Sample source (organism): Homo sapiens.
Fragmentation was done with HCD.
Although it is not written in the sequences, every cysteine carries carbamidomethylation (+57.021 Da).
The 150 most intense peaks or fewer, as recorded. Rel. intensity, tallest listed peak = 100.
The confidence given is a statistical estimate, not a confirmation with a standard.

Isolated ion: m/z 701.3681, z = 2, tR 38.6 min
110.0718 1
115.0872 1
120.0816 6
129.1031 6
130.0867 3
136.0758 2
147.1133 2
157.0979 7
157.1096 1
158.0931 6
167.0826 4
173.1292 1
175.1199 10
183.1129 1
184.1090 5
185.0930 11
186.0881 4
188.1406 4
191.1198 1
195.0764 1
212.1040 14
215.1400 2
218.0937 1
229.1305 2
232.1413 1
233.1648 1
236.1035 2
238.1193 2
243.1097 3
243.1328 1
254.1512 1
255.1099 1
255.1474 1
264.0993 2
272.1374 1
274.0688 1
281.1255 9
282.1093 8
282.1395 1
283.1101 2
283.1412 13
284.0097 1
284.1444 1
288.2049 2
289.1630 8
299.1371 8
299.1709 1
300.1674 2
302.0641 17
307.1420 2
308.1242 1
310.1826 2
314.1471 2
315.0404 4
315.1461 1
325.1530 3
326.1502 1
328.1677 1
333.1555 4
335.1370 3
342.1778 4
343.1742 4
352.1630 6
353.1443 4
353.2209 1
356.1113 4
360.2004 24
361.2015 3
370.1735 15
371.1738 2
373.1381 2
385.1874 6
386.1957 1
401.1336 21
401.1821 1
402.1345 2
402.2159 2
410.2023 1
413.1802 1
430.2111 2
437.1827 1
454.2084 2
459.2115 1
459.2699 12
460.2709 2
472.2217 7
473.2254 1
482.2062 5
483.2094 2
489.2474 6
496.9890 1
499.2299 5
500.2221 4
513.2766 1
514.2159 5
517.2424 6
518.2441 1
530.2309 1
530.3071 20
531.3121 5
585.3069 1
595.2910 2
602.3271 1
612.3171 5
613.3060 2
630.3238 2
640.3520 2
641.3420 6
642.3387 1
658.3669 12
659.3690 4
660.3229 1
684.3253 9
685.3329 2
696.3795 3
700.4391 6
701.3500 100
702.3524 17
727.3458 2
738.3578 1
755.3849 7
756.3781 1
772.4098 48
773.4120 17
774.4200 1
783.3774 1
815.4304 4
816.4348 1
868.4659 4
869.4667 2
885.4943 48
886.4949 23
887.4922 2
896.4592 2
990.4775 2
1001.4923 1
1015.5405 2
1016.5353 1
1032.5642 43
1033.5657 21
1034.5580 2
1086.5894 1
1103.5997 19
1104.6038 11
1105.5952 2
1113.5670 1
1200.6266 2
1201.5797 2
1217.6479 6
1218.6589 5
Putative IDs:
- SPNAFLNQAVAGGR 99%
Modified residues: none
Formula: C60H96N20O19
Calculated monoisotopic mass: 1400.7161 Da
Precursor mass error: +4.0 ppm
Cleavages seen: 12 of 13
Measured neutral mass: 1400.722 Da
Order not fixed by the main ion series: S1-P2
Peak assignments:
ion	m/z
y1	175.1199
y2	232.1413
y3	289.1630
y4	360.2004
y5	459.2699
y6	530.3071
y7	658.3669
y8	772.4098
y9	885.4943
y10	1032.5642
y11	1103.5997
y12	1217.6479
b2	185.0930
b3	299.1371
b4	370.1735
b5	517.2424
b6	630.3238
b11	1113.5670
y1-H2O	157.1096
y1-NH3	158.0931
y3-NH3	272.1374
y4-NH3	343.1742
y6-NH3	513.2766
y7-NH3	641.3420
y8-NH3	755.3849
y9-NH3	868.4659
y10-NH3	1015.5405
y12-NH3	1200.6266
b2-H2O	167.0826
b3-H2O	281.1255
b3-NH3	282.1093
b4-H2O	352.1630
b4-NH3	353.1443
b5-H2O	499.2299
b6-H2O	612.3171
b6-NH3	613.3060
b7-NH3	727.3458
a2	157.0979
a4	342.1778
a5	489.2474
int(PN-CO)	184.1090
int(NA)	186.0881
int(PN)	212.1040
int(NQ)	243.1097
int(PNA)	283.1412
int(QAV)	299.1709
int(NQA)	314.1471
int(NAF)	333.1555
int(PNAF)	430.2111
Imm-F	120.0816
b3-NH3 isotope	283.1101
int(PNA) isotope	284.1444
y4 isotope	361.2015
b4 isotope	371.1738
y5 isotope	460.2709
b5 isotope	518.2441
y6 isotope	531.3121
y7 isotope	659.3690
y8 isotope	773.4120
y8 2nd isotope	774.4200
y9-NH3 isotope	869.4667
y9 isotope	886.4949
y9 2nd isotope	887.4922
y10-NH3 isotope	1016.5353
y10 isotope	1033.5657
y11 isotope	1104.6038
y12 isotope	1218.6589